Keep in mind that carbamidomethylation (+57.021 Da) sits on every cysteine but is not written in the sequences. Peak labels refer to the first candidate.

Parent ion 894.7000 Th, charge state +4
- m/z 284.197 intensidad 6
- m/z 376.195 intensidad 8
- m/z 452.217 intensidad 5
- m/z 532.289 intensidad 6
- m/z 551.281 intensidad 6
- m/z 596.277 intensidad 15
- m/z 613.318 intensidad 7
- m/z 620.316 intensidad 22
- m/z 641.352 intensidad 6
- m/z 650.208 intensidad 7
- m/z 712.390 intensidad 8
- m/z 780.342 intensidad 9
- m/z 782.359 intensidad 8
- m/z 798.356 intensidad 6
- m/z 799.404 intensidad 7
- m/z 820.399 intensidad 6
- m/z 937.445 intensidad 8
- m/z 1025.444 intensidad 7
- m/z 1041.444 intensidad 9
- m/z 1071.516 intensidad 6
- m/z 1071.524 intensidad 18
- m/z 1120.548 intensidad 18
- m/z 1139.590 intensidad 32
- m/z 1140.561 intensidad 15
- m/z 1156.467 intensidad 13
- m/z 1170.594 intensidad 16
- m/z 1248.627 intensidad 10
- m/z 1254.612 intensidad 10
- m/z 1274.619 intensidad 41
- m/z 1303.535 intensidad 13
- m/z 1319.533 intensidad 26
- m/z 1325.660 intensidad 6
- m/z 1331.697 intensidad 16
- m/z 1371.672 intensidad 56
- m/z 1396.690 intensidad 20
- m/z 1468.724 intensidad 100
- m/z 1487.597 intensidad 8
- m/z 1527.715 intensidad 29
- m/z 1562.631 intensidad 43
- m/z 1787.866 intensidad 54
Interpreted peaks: {"532.289": "y4", "1120.548": "y9", "1274.619": "y11", "1371.672": "y12", "1468.724": "y13", "641.352": "b6", "712.390": "b7", "1331.697": "b13", "452.217": "internal PPQE", "551.281": "internal PPQEV", "620.316": "internal PPRPGD"}
Candidates:
  LVVEEAAPPRPGDPPQEVPEPPPGPQTFDWQAK | 0.90
Modifications: none; Molecular formula: C163H243N41O50; Theoretical neutral mass: 3574.7732 Da; Precursor mass error: -0.7 ppm; Share of listed intensity explained: 40%; Bond coverage: 8 of 32; Protein match: Tropinesterase (SRIMR7_35415, A0ABY3ZBA0); Precursor neutral mass: 3574.771 Da

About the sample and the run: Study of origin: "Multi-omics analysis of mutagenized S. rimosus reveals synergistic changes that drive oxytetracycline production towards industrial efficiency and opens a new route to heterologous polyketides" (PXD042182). The sample was obtained from Streptomyces rimosus subsp. rimosus. Sample details: material: cells. Digestion was done with trypsin. The peptides were measured on Q Exactive HF. These are deconvoluted peaks, so an ion of higher charge, the precursor included, can appear at its 1+ m/z.